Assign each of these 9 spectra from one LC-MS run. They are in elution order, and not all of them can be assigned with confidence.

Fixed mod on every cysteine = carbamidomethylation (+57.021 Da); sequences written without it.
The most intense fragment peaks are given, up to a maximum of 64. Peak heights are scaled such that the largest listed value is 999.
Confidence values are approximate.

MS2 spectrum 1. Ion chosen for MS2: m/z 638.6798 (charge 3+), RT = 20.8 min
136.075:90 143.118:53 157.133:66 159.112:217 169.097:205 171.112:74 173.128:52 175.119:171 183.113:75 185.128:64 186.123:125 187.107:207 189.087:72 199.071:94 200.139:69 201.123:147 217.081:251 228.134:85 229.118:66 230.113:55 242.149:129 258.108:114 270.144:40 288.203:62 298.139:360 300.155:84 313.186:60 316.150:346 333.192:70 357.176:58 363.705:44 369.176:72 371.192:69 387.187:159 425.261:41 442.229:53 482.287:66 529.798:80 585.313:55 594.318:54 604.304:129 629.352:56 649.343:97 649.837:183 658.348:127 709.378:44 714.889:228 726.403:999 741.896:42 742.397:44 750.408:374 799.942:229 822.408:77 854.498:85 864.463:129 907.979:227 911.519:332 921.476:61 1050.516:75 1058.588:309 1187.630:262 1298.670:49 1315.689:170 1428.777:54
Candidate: VAE[+14.0157]TALQEFGKPFGHLR [likely]
Precursor neutral mass: 1913.018 Da
Fragment annotation: a2 (143.118); int AL-CO (157.133); b2 (171.112); y1 (175.119); int AL (185.128); int GK (186.123); int QE-CO (230.113); int LQ (242.149); int QE (258.108); y2 (288.203); int AE[+14.0157]T-H2O (298.139); int ALQ (313.186); int AE[+14.0157]T (316.150); int FGK (333.192); y6(2+) (363.705); int LQE (371.192); int AE[+14.0157]TA (387.187); y3 (425.261); int ALQE (442.229); y4 (482.287); y9(2+) (529.798); y10-H2O(2+) (585.313); y10(2+) (594.318); y5 (629.352); y11-H2O(2+) (649.343); y11-NH3(2+) (649.837); y11(2+) (658.348); y12(2+) (714.889); y6 (726.403); y13-NH3(2+) (741.896); y13-NH3(2+) isotope (742.397); y13(2+) (750.408); y7 (854.498); y16(2+) (907.979); y8 (911.519); y9 (1058.588); y10 (1187.630); y11-NH3 (1298.670); y11 (1315.689); y12 (1428.777)

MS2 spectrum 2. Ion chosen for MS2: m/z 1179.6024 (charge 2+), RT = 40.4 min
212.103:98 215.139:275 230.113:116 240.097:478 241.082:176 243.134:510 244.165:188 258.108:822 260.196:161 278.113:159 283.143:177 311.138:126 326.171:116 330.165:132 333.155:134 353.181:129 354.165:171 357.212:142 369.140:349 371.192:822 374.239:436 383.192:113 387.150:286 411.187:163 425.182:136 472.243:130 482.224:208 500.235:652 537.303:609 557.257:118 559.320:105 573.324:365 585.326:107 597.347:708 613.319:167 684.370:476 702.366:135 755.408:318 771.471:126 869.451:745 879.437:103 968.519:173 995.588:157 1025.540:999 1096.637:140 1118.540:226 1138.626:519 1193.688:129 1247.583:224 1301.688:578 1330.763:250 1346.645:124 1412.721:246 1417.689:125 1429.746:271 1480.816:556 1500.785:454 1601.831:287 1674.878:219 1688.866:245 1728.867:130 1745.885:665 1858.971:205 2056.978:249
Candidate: GIKFYSELAVEGLMDEPSLEK as its M+3 isotope [very likely]
Matched intensity: 8%; Bond coverage: 7 of 20; Taxon: Acetivibrio thermocellus; Precursor neutral mass: 2357.190 Da (M+3 peak); Order not shown by the fragments: G1-K3, F4-L8, G12-D15, P17-K21
Fragment annotation: y5 (573.324); y6 (702.366); y10 (1118.540); y11 (1247.583); y12 (1346.645); y13 (1417.689); y18 (2056.978)

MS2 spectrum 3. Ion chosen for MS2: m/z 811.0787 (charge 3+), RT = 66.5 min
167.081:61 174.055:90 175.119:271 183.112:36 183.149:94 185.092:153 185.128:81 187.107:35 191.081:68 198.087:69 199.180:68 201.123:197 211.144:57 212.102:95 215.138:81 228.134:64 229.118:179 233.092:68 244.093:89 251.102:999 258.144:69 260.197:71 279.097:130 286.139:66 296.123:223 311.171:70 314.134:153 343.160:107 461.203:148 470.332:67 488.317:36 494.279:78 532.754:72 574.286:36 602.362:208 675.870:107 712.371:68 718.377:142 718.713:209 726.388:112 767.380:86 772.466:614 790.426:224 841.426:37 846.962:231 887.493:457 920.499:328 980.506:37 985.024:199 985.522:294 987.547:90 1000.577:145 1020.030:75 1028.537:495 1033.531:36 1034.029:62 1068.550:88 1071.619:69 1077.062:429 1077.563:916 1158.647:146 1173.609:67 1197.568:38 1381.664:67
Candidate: unidentified
Precursor neutral mass: 2430.214 Da

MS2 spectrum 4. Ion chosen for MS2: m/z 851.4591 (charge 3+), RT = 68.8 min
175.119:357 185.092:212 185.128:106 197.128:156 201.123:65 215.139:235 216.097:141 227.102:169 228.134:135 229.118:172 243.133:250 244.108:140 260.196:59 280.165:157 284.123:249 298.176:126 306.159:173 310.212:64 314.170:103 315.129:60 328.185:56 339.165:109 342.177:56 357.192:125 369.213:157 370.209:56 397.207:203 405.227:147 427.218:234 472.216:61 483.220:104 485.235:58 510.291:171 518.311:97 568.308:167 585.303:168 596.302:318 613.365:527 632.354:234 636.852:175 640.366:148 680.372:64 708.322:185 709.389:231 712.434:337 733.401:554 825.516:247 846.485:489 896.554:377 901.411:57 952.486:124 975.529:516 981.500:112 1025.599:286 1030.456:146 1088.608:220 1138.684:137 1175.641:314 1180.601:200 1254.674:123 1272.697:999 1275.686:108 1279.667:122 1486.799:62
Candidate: AGAPEGIIGWIDVPSLELTNLVMR as its M+1 isotope [near certain]
Matched intensity: 69%; Bond coverage: 17 of 23; Taxon: Acetivibrio thermocellus; Precursor neutral mass: 2551.355 Da (M+1 peak); Order not shown by the fragments: A1-G6, G9-W10
Fragment annotation: y1 (175.119); int PS (185.092); int VP (197.128); int SL (201.123); int LT (215.139); int TN (216.097); int PE (227.102); int NL (228.134); int ID (229.118); int LE (243.133); int GW (244.108); int PSL-H2O (280.165); int PEG (284.123); int PSL (298.176); y2 (306.159); int IDV (328.185); int IGW (357.192); int PEGI (397.207); y3 (405.227); int PSLE (427.218); int GWID (472.216); b6 (483.220); int PEGII (510.291); y4 (518.311); a7 (568.308); b7 (596.302); y5 (632.354); y11(2+) (636.852); b8 (709.389); y6 (733.401); y7 (846.485); b10 (952.486); y8 (975.529); y9 (1088.608); y10 (1175.641); b12 (1180.601); y11 (1272.697); b13 (1279.667); y13 (1486.799)

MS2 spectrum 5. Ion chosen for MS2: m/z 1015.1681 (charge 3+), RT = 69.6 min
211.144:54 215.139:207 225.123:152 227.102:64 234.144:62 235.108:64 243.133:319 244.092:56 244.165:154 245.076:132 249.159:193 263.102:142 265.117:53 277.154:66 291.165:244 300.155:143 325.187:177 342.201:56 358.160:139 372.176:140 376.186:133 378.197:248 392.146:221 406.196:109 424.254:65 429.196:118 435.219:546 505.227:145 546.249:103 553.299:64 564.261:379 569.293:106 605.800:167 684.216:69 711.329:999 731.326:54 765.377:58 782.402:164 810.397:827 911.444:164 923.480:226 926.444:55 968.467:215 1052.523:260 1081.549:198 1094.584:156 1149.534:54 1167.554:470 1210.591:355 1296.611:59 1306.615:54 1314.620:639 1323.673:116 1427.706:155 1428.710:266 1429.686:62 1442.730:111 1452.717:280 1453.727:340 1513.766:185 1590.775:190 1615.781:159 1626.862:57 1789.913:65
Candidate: DDKPINVEGIEIEYLFDELVFEGSGSK as its M+1 isotope [near certain]
Matched intensity: 90%; Bond coverage: 20 of 26; Taxon: Acetivibrio thermocellus; Precursor neutral mass: 3042.482 Da (M+1 peak); Order not shown by the fragments: D1-I5, N6-V7, S26-K27
Fragment annotation: int PI (211.144); int IE-CO (215.139); int IE-H2O (225.123); y2 (234.144); int FD-CO (235.108); int IE (243.133); int DE (245.076); int YL-CO (249.159); int FD (263.102); int YL (277.154); y3 (291.165); int EGI (300.155); int PIN (325.187); int ELV (342.201); int DEL (358.160); int EIE (372.176); int LFD (376.186); y4 (378.197); int FDE (392.146); int IEY (406.196); int PINV (424.254); int EGIE (429.196); y5 (435.219); int LFDE (505.227); y6-H2O (546.249); int PINVE (553.299); y6 (564.261); b5 (569.293); b11(2+) (605.800); y7 (711.329); b7-NH3 (765.377); b7 (782.402); y8 (810.397); b8 (911.444); y9 (923.480); b9 (968.467); y10 (1052.523); b10 (1081.549); y11-H2O (1149.534); y11 (1167.554); b11 (1210.591); y12-H2O (1296.611); y12 (1314.620); b12 (1323.673); y13 (1427.706); y13 isotope (1428.710); b13 (1452.717); b13 isotope (1453.727); y14 (1590.775); b14 (1615.781)

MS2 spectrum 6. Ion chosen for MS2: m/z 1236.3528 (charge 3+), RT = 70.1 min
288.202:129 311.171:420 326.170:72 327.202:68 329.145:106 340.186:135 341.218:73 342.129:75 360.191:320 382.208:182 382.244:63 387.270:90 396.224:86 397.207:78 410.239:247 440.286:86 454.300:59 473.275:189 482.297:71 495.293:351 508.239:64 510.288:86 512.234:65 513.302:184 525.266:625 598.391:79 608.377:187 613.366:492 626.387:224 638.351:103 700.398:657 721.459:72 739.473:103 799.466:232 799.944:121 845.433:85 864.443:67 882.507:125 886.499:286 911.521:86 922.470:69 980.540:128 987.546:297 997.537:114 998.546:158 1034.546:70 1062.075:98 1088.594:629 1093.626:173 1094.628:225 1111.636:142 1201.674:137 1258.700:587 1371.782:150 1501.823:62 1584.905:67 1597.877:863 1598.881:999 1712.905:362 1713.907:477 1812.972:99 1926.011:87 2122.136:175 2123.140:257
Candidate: SVVGGLILN[+0.9840]GSIPVYLPVNVDPELGITTSVSPEVLR as its M+2 isotope [very likely]
Matched intensity: 88%; Bond coverage: 21 of 35; Taxon: Coprothermobacter proteolyticus; Precursor neutral mass: 3706.037 Da (M+2 peak); Order not shown by the fragments: S1-L6, N9-G10, P13-L16, P17-V18, N19-V20, P22-E23, P32-E33, L35-R36
Fragment annotation: y2 (288.202); int PVN (311.171); int PEV (326.170); int VGGL (327.202); int NVD (329.145); int PEL (340.186); int GGLI (341.218); int DPE (342.129); int PVY (360.191); b5-H2O (382.208); y3 (387.270); int PELG (397.207); int PVNV (410.239); int IPVY (473.275); b6-H2O (495.293); int PELGI (510.288); b6 (513.302); int PVNVD (525.266); a7 (598.391); b7-H2O (608.377); y5 (613.366); b7 (626.387); y6 (700.398); b8-H2O (721.459); b8 (739.473); y7 (799.466); y8 (886.499); b10 (911.521); b11-H2O (980.540); y9 (987.546); b11 (998.546); y10 (1088.594); b12-H2O (1093.626); b12-H2O isotope (1094.628); b12 (1111.636); y11 (1201.674); y12 (1258.700); y13 (1371.782); y15 (1597.877); y15 isotope (1598.881); y16 (1712.905); y16 isotope (1713.907); y18 (1926.011); y20 (2122.136); y20 isotope (2123.140)

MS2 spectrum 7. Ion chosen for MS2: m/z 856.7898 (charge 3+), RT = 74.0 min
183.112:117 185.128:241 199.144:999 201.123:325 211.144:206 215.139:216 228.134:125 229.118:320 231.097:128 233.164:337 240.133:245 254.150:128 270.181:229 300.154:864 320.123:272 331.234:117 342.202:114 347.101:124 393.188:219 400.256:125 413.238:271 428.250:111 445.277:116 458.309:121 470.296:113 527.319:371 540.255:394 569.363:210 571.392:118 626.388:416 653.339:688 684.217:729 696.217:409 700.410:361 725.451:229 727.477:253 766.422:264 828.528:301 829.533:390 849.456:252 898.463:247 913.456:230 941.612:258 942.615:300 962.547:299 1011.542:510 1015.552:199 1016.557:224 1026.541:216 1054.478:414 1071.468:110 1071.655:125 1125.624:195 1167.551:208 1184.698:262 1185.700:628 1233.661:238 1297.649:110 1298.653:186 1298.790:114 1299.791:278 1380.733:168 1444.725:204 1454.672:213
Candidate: LGVVDDKGNILFGDVLM[+15.9949]ILFW[+31.9898]R [very likely]
Matched intensity: 26%; Bond coverage: 11 of 21; Taxon: Coprothermobacter proteolyticus; Precursor neutral mass: 2567.348 Da; Order not shown by the fragments: L1-V3, V4-N9, G13-V15, W21-R22
Fragment annotation: b3 (270.181); int FGD (320.123); y2 (393.188); y3 (540.255); y4 (653.339); y5 (766.422); y6-CH4SO (849.456); b9 (898.463); y6 (913.456); y7-CH4SO (962.547); b10 (1011.542); y7 (1026.541); y10-CH4SO (1233.661); y10 (1297.649); y11-CH4SO (1380.733); y11 (1444.725)

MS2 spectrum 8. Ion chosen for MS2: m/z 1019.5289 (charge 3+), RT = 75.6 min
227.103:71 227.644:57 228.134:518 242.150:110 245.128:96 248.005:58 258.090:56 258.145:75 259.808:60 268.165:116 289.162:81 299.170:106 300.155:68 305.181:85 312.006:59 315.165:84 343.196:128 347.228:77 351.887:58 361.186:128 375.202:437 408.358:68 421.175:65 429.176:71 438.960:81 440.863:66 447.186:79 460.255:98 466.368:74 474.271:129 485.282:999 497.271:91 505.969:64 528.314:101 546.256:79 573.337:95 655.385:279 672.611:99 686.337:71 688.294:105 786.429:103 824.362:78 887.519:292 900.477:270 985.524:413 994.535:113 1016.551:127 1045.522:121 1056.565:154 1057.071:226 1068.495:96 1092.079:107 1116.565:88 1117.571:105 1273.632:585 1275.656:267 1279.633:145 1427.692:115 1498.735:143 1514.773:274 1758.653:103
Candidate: INFVVPTGNFGNILAAFYAMQMGLPVNR as its M+2 isotope [likely]; or INFVVPTGNFGN[+0.9840]ILAAFYAMQMGLPVNR as its M+1 isotope [long shot]; or INFVVPTGN[+0.9840]FGNILAAFYAMQMGLPVNR as its M+1 isotope [long shot]
Deamidation and a 13C precursor both add about 1 Da.
Taxon: Acetivibrio thermocellus; Precursor neutral mass: 3055.565 Da (M+2 peak)
Fragment annotation for the first candidate: b2 (228.134); int GLP (268.165); y2 (289.162); int NFV (361.186); b3 (375.202); int NFVV (460.255); b4 (474.271); y4 (485.282); b5 (573.337); y6 (655.385); y7 (786.429); y9 (1045.522); y10 (1116.565); y10 isotope (1117.571); y11 (1279.633)

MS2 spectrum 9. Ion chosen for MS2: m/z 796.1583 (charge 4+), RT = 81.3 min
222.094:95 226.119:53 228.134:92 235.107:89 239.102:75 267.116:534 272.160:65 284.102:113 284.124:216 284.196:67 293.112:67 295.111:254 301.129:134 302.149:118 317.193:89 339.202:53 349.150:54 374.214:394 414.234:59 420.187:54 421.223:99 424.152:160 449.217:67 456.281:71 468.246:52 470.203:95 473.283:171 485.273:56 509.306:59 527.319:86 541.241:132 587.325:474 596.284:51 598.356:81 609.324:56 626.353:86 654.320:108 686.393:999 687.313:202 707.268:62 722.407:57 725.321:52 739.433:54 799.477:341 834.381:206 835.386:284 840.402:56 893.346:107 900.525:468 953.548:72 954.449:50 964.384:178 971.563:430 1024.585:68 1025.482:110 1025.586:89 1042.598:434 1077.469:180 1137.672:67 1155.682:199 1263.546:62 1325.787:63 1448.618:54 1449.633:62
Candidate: MYEPADWALWNAYAATGLLAATIVNVGAAR as its M+2 isotope [near certain]
Matched intensity: 75%; Bond coverage: 19 of 29; Taxon: Methanothermobacter thermautotrophicus; Precursor neutral mass: 3180.604 Da (M+2 peak); Order not shown by the fragments: M1-Y2, P4-D6, N11-A12, Y13-T16, G17-L18, A28-R30
Fragment annotation: int VGA (228.134); int AY (235.107); a2 (267.116); int TGL (272.160); int PAD (284.124); int GLL (284.196); int YE (293.112); b2 (295.111); int WN (301.129); y3 (317.193); int NAY (349.150); y4 (374.214); int NAYA (420.187); b3 (424.152); int PADW (470.203); y5 (473.283); int PADWA (541.241); y6 (587.325); int PADWAL (654.320); y7 (686.393); b6 (707.268); y8 (799.477); b7 (893.346); y9 (900.525); y10-H2O (953.548); b8 (964.384); y10 (971.563); y11-H2O (1024.585); y11-H2O isotope (1025.586); y11 (1042.598); b9 (1077.469); y12-H2O (1137.672); y12 (1155.682); b10 (1263.546); y14 (1325.787); b12 (1448.618); b12 isotope (1449.633)

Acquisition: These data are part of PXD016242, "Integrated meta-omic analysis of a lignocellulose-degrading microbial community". Sample conditions: organism: SEM1b microbial consortium (Ruminiclostridium thermocellum, Coprothermobacter proteolyticus, Methanothermobacter thermautotrophicus and others); material: cells from culture; medium: spruce cellulose medium; time: 18 h. The digestion used trypsin. Precursors were fragmented using HCD; instrument: Q Exactive.